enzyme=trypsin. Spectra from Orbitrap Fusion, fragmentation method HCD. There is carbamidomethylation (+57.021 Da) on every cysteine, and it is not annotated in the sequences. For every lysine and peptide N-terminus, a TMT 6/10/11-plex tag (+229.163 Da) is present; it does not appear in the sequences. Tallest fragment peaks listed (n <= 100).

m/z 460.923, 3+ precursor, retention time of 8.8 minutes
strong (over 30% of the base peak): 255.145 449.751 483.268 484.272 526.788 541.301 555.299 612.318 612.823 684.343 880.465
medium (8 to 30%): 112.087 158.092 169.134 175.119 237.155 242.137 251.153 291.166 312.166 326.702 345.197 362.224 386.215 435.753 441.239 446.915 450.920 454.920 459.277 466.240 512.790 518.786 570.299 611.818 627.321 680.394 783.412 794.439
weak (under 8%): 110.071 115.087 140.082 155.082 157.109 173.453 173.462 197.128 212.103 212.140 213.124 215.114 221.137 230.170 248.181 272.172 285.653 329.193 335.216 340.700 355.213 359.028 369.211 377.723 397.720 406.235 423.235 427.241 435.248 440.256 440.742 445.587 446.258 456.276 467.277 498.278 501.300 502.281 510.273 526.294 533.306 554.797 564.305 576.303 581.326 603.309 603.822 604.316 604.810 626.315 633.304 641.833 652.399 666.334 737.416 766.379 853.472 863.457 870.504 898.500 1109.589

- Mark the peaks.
  112.087 immonium R-NH3, 155.082 internal-PG, 157.109 y1-H2O, 158.092 y1-NH3, 169.134 internal-PV-CO, 175.119 y1, 197.128 internal-PV, 212.103 internal-PGG, 230.170 cleaved tag, 242.137 y5^2+, 251.153 b2^2+, 255.145 y2-NH3, 272.172 y2, 285.653 y6^2+, 291.166 b3-NH3^2+, 312.166 y3-NH3, 329.193 y3, 340.700 b4-NH3^2+, 345.197 b1, 369.211 b5-NH3^2+, 377.723 b5^2+, 386.215 y4, 397.720 b6-NH3^2+, 406.235 b6^2+, 441.239 b7-NH3^2+, 449.751 b7^2+, 454.920 p-H2O^3+, 466.240 y5-NH3, 483.268 y5, 484.272 b2-NH3, 498.278 b8^2+, 501.300 b2, 510.273 y11-NH3^2+, 518.786 y11^2+, 526.788 b9^2+, 555.299 b10^2+, 570.299 y6, 581.326 b3-NH3, 603.822 b11^2+, 627.321 y7, 666.334 y8-H2O, 680.394 b4-NH3, 684.343 y8, 737.416 b5-NH3, 766.379 y9-NH3, 783.412 y9, 794.439 b6-NH3, 870.504 a7, 880.465 y10, 898.500 b7, 1109.589 b10

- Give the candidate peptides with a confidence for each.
  DRPVGGSPGGPR
Probability: 99%
Runners-up: none

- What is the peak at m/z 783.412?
  The ion y9 gives the peak at m/z 783.412; it corresponds to the last 9 residues (VGGSPGGPR), charge 1+.

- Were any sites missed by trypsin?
  None present.

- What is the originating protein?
  E3 ubiquitin-protein ligase ZNRF2 (ZNRF2, Q8NHG8), residues 129 to 140.